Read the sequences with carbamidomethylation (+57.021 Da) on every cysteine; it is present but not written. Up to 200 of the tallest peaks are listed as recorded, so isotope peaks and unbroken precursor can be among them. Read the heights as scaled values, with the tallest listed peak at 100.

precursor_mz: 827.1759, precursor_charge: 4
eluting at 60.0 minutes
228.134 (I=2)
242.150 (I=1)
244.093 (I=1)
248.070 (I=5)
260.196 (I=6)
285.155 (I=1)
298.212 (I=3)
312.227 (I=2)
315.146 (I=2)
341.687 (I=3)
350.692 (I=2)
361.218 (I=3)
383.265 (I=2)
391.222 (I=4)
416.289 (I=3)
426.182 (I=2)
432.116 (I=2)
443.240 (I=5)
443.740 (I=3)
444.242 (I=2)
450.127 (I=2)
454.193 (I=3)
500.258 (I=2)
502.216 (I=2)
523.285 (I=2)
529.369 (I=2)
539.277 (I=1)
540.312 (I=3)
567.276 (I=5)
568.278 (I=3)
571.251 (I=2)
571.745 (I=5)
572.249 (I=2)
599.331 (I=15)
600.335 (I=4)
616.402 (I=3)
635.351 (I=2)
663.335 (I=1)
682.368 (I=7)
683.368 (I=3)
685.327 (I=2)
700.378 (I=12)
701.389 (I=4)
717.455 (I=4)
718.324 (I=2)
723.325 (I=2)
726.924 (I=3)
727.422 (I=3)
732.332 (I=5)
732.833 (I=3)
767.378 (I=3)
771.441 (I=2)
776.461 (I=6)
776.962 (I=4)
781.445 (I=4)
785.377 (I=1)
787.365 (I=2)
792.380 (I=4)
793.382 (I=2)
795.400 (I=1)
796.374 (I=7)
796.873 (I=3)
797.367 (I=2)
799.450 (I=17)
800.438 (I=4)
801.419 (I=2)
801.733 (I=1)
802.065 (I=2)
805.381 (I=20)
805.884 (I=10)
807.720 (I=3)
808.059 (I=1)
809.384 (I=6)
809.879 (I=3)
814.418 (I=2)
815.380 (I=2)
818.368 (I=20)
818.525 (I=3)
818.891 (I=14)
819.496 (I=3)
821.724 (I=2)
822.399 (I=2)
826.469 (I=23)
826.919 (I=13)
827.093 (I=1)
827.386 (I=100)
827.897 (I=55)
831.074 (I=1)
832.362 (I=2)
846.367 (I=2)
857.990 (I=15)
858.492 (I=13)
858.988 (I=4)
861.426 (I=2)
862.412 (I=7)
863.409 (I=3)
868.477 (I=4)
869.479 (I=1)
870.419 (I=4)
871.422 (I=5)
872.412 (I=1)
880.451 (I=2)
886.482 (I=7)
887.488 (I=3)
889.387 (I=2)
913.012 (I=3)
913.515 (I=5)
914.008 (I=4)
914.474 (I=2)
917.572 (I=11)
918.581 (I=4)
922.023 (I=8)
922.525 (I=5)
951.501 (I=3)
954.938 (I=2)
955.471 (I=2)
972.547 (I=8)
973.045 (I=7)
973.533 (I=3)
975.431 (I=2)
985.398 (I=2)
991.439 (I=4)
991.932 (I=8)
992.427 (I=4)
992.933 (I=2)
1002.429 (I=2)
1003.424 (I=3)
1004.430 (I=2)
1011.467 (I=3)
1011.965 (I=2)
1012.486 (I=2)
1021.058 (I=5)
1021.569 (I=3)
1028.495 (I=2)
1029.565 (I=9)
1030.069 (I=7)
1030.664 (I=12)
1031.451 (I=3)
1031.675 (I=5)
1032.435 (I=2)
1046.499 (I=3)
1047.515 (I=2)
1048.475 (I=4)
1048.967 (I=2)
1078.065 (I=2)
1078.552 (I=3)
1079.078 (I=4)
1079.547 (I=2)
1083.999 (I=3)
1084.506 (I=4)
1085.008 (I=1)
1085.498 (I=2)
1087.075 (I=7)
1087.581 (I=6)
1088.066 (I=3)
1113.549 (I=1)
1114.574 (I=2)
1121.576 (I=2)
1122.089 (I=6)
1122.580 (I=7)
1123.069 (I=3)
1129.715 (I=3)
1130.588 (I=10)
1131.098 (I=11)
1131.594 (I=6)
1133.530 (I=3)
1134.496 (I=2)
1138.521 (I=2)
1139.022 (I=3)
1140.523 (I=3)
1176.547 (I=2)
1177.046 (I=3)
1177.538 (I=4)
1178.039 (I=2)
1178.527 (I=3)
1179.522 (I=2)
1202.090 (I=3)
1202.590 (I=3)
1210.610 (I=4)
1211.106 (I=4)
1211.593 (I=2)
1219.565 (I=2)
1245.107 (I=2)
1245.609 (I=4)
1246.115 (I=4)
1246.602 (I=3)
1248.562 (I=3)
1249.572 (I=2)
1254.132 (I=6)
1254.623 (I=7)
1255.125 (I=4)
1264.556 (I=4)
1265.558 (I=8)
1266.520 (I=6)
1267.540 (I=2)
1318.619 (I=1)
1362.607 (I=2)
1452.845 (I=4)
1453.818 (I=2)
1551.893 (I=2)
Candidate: KWQGVTVSCSDNTQYVADHVIVTTSLGVLK
Probability correct: 99%
Formula: C145H233N39O47S
Explained intensity: 45%
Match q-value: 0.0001
Protein: Amine oxidase domain-containing protein (PSYICH_LOCUS12504, A0A9P0D8A2)
Protein positions: 246-275
Organism: Psylliodes chrysocephalus
Residues the ladder does not order: K1-Q3, A17-H19, V22-T23, G27-V28, L29-K30
Assignments:
| m/z | ion |
|---|---|
| 799.45 | b7 |
| 599.33 | b5 |
| 857.99 | y16++ |
| 858.49 | y16++ 13C |
| 1030.66 | y10 |
| 700.38 | b6 |
| 1131.10 | y21++ 13C |
| 917.57 | y9 |
| 1130.59 | y21++ |
| 1029.57 | y19++ |
| 972.55 | y18++ |
| 922.02 | y17++ |
| 1087.08 | y20++ |
| 796.37 | b14++ |
| 973.05 | y18++ 13C |
| 1030.07 | y19++ 13C |
| 682.37 | b6-H2O |
| 1254.62 | y23++ 13C |
| 886.48 | b8 |
| 1087.58 | y20++ 13C |
| 776.46 | y15++ |
| 260.20 | y2 |
| 1122.09 | y21-NH3++ |
| 1254.13 | y23++ |
| 1131.59 | y21++ 13C2 |
| 922.53 | y17++ 13C |
| 248.07 | internal-SC |
| 913.52 | y17-NH3++ |
| 567.28 | b10++ |
| 732.33 | b13++ |
| 1031.68 | y10 13C |
| 443.24 | b3 |
| 1021.06 | y19-NH3++ |
| 717.46 | y7 |
| 1211.11 | y22++ 13C |
| 858.99 | y16++ 13C2 |
| 918.58 | y9 13C |
| 1210.61 | y22++ |
| 1245.61 | y23-NH3++ |
| 600.34 | b5 13C |
| 391.22 | b7-H2O++ |
| 1452.85 | y14 |
| 868.48 | b8-H2O |
| 1246.12 | y23-NH3++ 13C |
| 781.45 | b7-H2O |
| 776.96 | y15++ 13C |
| 1255.13 | y23++ 13C2 |
| 683.37 | b6-H2O 13C |
| 796.87 | b14++ 13C |
| 416.29 | y4 |
| 1133.53 | b10 |
| 1046.50 | b9 |
| 1021.57 | y19-NH3++ 13C |
| 887.49 | b8 13C |
| 1248.56 | b11 |
| 732.83 | b13++ 13C |
| 727.42 | y14++ 13C |
| 726.92 | y14++ |
| 1078.55 | y20-NH3++ |
| 1011.47 | b18-H2O++ |
| 1202.09 | y22-NH3++ |
| 1129.72 | y11 |
| 1139.02 | b20++ 13C |
| 1202.59 | y22-NH3++ 13C |
| 341.69 | b6-H2O++ |
| 913.01 | y17-H2O++ |
| 616.40 | y6 |
| 450.13 | internal-SCSD |
| 723.33 | b13-H2O++ |
| 1121.58 | y21-H2O++ |
| 1011.97 | b18-H2O++ 13C |
| 1249.57 | b11 13C |
| 797.37 | b14++ 13C2 |
| 1245.11 | y23-H2O++ |
| 787.37 | b14-H2O++ |
| 383.27 | internal-LGVL |
| 500.26 | b4 |
| 1362.61 | b12 |
| 350.69 | b6++ |
| 529.37 | y5 |
| 1078.07 | y20-H2O++ |
| 444.24 | b3 13C |
| 1138.52 | b20++ |
| 1028.50 | b9-H2O |
| 1551.89 | y15 |
| 312.23 | internal-VIV |
| 315.15 | internal-WQ |
| 869.48 | b8-H2O 13C |
| 285.16 | internal-QGV |

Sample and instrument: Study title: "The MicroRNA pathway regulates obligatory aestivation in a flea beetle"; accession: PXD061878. The sample was sourced from Psylliodes chrysocephalus. The sample: material: whole body, adult females (pool of 4). Digest: trypsin. The spectra come from Q Exactive, and fragmentation was by HCD.